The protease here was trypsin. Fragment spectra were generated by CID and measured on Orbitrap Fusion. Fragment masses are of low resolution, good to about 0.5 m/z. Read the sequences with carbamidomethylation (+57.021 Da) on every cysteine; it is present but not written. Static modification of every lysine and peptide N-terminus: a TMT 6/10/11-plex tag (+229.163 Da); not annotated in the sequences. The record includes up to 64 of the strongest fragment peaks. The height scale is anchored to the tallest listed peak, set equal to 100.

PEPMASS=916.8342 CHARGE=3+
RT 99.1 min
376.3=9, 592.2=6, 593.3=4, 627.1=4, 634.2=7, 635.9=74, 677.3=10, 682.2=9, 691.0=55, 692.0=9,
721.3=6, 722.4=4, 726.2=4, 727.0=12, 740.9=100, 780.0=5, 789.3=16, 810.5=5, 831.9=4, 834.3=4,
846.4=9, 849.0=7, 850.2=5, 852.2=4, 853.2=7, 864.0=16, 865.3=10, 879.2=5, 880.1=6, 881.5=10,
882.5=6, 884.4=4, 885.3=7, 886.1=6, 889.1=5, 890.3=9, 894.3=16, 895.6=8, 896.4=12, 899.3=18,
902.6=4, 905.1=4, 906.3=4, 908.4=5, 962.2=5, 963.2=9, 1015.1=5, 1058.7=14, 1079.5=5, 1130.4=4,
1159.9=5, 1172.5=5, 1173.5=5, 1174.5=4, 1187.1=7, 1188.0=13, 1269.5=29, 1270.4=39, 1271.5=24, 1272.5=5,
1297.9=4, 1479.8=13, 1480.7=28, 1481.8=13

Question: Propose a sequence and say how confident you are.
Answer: SDSDKSSSQVPPILQETDK
Confidence in the match: very strong, 99%

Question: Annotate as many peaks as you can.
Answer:
y1: 376.3
y3: 592.2
b4: 634.2
b9-18(2+) or b9-17(2+): 682.2
b9(2+): 691.0
y4: 721.3
b11-18(2+): 780.0
b11(2+): 789.3
b13(2+): 894.3
b18(2+): 1187.1
b10: 1479.8

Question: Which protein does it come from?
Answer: Protein LYRIC (MTDH, Q86UE4), residues 527 to 545.

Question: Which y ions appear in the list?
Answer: y1, y3 and y4.